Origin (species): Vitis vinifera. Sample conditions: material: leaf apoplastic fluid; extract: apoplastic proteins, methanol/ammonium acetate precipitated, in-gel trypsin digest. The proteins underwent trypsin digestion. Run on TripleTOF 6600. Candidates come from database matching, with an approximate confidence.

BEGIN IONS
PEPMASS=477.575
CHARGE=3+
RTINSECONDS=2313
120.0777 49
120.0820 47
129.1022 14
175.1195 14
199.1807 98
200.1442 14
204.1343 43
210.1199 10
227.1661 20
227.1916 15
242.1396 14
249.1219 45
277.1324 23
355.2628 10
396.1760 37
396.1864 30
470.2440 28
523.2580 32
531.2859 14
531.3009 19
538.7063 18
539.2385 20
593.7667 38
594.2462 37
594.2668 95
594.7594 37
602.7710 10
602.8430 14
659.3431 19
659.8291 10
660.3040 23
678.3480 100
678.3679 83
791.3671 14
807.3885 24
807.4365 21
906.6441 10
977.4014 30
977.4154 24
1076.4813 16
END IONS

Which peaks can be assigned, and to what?
120.0820 (immonium F), 129.1022 (y1-H2O+), 199.1807 (a2+), 204.1343 (y2+), 396.1760 (y7++), 523.2580 (y5+), 593.7667 (y11-H2O++), 594.2668 (y11-NH3++), 594.7594 (y11-NH3++ M+1), 602.7710 (y11++), 660.3040 (y6+), 791.3671 (y7+), 977.4154 (y9+), 1076.4813 (y10+)

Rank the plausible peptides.
ILQVADMHFGDGK
Conf.: 99%
Not ruled out: -

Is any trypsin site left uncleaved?
Missed sites: 0.